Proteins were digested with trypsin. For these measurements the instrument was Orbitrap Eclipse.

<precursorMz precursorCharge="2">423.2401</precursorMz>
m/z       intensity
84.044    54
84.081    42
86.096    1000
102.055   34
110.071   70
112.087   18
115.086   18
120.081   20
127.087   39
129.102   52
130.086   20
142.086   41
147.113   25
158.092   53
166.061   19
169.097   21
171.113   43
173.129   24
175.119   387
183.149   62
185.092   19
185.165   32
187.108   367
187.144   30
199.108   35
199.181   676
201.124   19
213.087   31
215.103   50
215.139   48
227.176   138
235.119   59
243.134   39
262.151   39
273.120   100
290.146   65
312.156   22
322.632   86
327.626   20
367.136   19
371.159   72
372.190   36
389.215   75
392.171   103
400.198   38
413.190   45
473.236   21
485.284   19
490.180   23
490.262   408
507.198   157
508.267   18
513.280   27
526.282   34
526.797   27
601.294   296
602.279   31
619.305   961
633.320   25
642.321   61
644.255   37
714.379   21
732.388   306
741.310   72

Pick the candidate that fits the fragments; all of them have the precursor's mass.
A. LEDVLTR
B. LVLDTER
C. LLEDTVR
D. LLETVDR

D - LLETVDR. The matched b and y ions number 3 for A, 3 for B, 5 for C and 7 for D.

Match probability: 99%
What each peak is:
imm(E-H2O) 84.044
imm(L/I) 86.096
imm(E) 102.055
imm(R-NH3) 112.087
y1-NH3 158.092
int. TV-CO 173.129
y1 175.119
int. VD-CO 187.108
a2 199.181
int. TV 201.124
int. VD 215.103
int. LE-CO 215.139
b2 227.176
int. LE 243.134
y2-NH3 273.120
y2 290.146
y3-NH3 372.190
y3 389.215
y4-NH3 473.236
y4 490.262
y5-H2O 601.294
y5-NH3 602.279
y5 619.305
y6-H2O 714.379
y6 732.388